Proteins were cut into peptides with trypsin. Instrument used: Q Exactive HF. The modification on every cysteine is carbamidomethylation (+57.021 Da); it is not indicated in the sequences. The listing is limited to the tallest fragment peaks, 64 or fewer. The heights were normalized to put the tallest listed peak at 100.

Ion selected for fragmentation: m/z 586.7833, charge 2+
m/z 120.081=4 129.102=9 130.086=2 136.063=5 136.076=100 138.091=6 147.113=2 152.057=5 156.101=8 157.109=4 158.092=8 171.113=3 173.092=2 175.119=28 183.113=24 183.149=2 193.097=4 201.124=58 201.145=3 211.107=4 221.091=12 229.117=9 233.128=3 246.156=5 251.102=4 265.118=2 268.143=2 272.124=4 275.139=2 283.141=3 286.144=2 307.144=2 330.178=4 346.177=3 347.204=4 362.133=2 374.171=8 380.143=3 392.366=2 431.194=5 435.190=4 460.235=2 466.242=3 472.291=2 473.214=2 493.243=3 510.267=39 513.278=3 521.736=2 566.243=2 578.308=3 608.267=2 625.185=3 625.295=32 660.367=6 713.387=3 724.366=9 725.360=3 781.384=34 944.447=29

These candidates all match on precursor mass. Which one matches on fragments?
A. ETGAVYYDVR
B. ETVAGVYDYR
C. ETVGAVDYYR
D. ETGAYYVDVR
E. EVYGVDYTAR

Choice E, EVYGVDYTAR.

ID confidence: near certain, 99%
Fragment matches: 136.076 is immonium Y, 201.124 is a2, 510.267 is y4, 781.384 is y7, 625.295 is y5, 944.447 is y8, 175.119 is y1, 221.091 is internal YG, 724.366 is y6, 229.117 is b2, 374.171 is b3-H2O, 158.092 is y1-NH3, 246.156 is y2, 431.194 is b4-H2O, 330.178 is y3-NH3, 347.204 is y3, 272.124 is internal GVD, 211.107 is b2-H2O, 193.097 is internal YG-CO, 435.190 is internal YGVD, 157.109 is y1-H2O, 493.243 is y4-NH3, 380.143 is internal DYT, 173.092 is internal TA, 608.267 is y5-NH3, 362.133 is internal DYT-H2O, 265.118 is internal YT